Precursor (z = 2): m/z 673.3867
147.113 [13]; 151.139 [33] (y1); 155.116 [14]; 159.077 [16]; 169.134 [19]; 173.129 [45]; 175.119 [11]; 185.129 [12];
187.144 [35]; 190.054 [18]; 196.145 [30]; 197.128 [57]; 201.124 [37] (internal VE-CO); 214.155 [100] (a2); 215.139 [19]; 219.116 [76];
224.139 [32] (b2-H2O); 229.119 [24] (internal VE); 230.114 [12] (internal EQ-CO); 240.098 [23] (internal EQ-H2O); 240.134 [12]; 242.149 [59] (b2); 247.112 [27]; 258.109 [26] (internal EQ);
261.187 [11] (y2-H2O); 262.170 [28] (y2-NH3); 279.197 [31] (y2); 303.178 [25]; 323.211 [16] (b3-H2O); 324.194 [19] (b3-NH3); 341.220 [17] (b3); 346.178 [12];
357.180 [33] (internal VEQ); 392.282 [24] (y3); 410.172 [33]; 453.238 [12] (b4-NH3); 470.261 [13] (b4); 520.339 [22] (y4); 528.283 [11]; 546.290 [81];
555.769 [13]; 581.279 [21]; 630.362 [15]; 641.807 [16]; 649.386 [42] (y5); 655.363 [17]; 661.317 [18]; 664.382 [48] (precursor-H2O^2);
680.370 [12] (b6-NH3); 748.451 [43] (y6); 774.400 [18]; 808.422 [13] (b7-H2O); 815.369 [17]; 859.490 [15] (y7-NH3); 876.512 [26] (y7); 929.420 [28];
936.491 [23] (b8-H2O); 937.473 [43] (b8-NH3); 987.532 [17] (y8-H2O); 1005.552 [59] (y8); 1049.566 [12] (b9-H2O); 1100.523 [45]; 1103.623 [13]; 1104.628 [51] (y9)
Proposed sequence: QLVEQVEQIQK(+4.03) - confident, 99%
Modifications: a SILAC label on K11 | Precursor mass error: +2.8 ppm | Matched intensity: 55% | Backbone bonds with an ion: 9 of 10 | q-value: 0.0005 | Species: Homo sapiens | Observed mass: 1344.759 Da

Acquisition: Organism of origin: Homo sapiens. The study asks how cells tolerate RNA damage caused by the chemotherapeutic nucleoside analogue azacytidine, and identifies RNF25 as a resistance factor and GCN1/GCN2 as mediators of the integrated stress response. Triple-SILAC-labelled HAP1 cells of different genotypes (control AAVS, RNF25, GCN1 or GCN2 knockout) were treated with cytidine or azacytidine for 4 hours. Labels were pooled, and ubiquitylome (diGly) and phosphoproteome enrichments were analysed. Sample details: strain: HAP1; material: cells; dose: 5 µM; time: 4 hours; extract: diGly (ubiquitin remnant) peptide enrichment. Protease: trypsin. The mass spectrometer used was Q Exactive Plus, with HCD as the fragmentation method.